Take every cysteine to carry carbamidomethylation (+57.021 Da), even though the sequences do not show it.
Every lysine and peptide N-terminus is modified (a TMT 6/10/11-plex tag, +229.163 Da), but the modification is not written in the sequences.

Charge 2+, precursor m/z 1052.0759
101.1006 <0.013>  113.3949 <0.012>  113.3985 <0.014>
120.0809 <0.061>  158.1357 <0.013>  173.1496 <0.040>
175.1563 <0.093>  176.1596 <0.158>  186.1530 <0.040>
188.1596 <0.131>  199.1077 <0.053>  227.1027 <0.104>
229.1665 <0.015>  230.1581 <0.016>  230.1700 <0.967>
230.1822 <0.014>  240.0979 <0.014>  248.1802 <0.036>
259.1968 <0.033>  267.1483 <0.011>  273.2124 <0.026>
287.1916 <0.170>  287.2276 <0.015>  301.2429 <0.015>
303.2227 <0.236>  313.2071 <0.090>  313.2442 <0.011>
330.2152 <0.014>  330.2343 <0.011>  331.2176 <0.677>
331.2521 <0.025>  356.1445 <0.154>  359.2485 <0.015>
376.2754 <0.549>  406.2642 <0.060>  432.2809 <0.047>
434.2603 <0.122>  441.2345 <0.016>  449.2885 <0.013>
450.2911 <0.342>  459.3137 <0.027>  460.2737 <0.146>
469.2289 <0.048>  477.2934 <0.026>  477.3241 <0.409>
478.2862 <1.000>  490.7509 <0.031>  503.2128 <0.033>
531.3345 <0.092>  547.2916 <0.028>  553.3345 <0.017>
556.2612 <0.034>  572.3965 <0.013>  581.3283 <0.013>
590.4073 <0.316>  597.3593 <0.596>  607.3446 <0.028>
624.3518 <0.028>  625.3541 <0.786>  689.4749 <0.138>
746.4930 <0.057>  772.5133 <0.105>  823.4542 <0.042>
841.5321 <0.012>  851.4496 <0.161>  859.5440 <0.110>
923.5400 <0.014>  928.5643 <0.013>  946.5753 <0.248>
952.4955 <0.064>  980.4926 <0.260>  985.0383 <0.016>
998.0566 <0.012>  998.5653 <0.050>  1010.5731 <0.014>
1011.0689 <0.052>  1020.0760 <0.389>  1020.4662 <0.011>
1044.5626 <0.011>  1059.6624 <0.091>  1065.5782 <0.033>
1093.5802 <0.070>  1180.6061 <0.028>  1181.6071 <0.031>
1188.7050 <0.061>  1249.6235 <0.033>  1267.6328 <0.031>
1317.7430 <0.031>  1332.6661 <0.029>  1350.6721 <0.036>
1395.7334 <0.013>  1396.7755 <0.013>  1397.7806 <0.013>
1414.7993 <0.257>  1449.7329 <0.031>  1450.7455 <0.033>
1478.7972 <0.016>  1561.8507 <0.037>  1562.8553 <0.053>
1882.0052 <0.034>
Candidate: TFFPEEISSM[Oxidation]VLTK, confident
PTMs: oxidation on M10
Theoretical neutral mass: 2102.1375 Da
Share of listed intensity explained: 81%
Annotation: 376.2754 y1 | 477.3241 y2 | 590.4073 y3 | 689.4749 y4 | 923.5400 y6 | 1010.5731 y7 | 1478.7972 y11 | 331.2176 b1 | 478.2862 b2 | 625.3541 b3 | 851.4496 b5 | 980.4926 b6 | 1093.5802 b7 | 1180.6061 b8 | 1267.6328 b9 | 359.2485 y1-NH3 | 459.3137 y2-H2O | 572.3965 y3-H2O | 772.5133 y5-CH4SO | 859.5440 y6-CH4SO | 946.5753 y7-CH4SO | 1059.6624 y8-CH4SO | 1188.7050 y9-CH4SO | 1317.7430 y10-CH4SO | 1414.7993 y11-CH4SO | 460.2737 b2-H2O | 607.3446 b3-H2O | 1249.6235 b9-H2O | 1350.6721 b10-CH4SO | 303.2227 a1 | 450.2911 a2 | 597.3593 a3 | 823.4542 a5 | 952.4955 a6 | 1065.5782 a7 | 1020.0760 parent-CH4SO^2 | 199.1077 PE-CO internal | 227.1027 PE internal | 356.1445 PEE internal | 469.2289 PEEI internal | 503.2128 FPEE internal | 556.2612 PEEIS internal | 120.0809 imm F | 230.1700 cleaved tag | 1181.6071 b8+i

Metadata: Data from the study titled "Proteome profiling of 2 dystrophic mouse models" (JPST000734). Organism of origin: Mus musculus. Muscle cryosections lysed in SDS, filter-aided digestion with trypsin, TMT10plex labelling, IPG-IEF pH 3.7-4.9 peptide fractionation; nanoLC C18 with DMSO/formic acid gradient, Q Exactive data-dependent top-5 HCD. Sample details: strain: C57BL/6 background; material: tibialis anterior muscle; health: mixed: healthy and Duchenne muscular dystrophy models; multiplexed genotypes: wild type, mdx, mdx52 (3 mice each); fraction: IEF fraction 50. The digestion used trypsin. Mass spectrometer Q Exactive, fragmentation HCD.